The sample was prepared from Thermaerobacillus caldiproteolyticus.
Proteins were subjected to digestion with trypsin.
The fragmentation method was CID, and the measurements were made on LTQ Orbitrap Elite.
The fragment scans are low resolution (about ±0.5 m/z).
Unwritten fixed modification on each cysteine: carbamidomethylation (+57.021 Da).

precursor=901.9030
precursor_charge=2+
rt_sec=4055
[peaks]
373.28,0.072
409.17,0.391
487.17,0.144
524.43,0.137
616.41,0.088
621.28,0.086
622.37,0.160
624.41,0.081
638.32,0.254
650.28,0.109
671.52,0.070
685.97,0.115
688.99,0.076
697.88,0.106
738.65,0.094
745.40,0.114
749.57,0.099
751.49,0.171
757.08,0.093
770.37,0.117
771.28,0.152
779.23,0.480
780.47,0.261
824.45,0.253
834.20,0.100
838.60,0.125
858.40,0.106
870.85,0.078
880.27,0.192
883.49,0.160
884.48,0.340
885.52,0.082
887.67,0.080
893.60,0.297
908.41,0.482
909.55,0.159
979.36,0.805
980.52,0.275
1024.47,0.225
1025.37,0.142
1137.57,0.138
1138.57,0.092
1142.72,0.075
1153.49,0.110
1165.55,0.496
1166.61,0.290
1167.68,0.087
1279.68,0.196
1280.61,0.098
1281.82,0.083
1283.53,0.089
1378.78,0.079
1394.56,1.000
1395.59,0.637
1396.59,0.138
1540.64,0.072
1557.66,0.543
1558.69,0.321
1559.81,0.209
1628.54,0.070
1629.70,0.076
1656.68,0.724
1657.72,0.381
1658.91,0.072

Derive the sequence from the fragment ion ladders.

The 2+ precursor at m/z 901.9030 corresponds to a neutral mass of 1801.791 Da.

y series, read from the C-terminus, beginning at water plus a proton (19.018):
y(n) 409.17: +390.15 = unidentified residues
y(n) 524.43: +115.26 = D
y(n) 638.32: +113.89 = N
y(n) 824.45: +186.13 = W
y(n) 1024.47: +200.02 = a gap that may be A + E, or L/I + S, or T + V (this step gives no order)
y(n) 1153.49: +129.02 = E
Taking the last y ion from MH+ leaves 649.31 = unidentified residues

b ions in order from the N-terminus, measured from a proton (1.007):
b(n) 373.28: +372.27 = possibly W + W
b(n) 487.17: +113.89 = N
b(n) 650.28: +163.11 = Y
b(n) 779.23: +128.95 = E
b(n) 908.41: +129.18 = E
b(n) 979.36: +70.95 = A
b(n) 1165.55: +186.19 = W
b(n) 1279.68: +114.13 = N
b(n) 1394.56: +114.88 = D
b(n) 1557.66: +163.10 = Y
b(n) 1656.68: +99.02 = V
From the final b ion to the whole peptide (MH+ minus water): 128.11 = K/Q

What the steps support is [gap 372.27]NYEEAWNDYV(K/Q); they leave the rest open.

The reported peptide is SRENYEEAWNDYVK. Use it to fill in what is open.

SRE weighs 372.176, for the gap of 372.27.
The peptide's calculated mass is 1801.791 Da.

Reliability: 0.99
Matched peaks:
1394.56,b11
979.36,b8
1656.68,b13
1395.59,b11 iso1
1557.66,b12
1165.55,b9
908.41,b7
779.23,b6
409.17,y3
1657.72,b13 iso1
1558.69,b12 iso1
1166.61,b9 iso1
980.52,b8 iso1
638.32,y5
824.45,y6
1024.47,y8
1279.68,b10
622.37,a5
909.55,b7 iso1
487.17,b4
1025.37,y8 iso1
524.43,y4
1153.49,y9
650.28,b5
858.40,y13^2+
697.88,b11^2+
1280.61,b10 iso1
621.28,y5-17
688.99,b11-18^2+
1540.64,b12-17
373.28,b3
1628.54,a13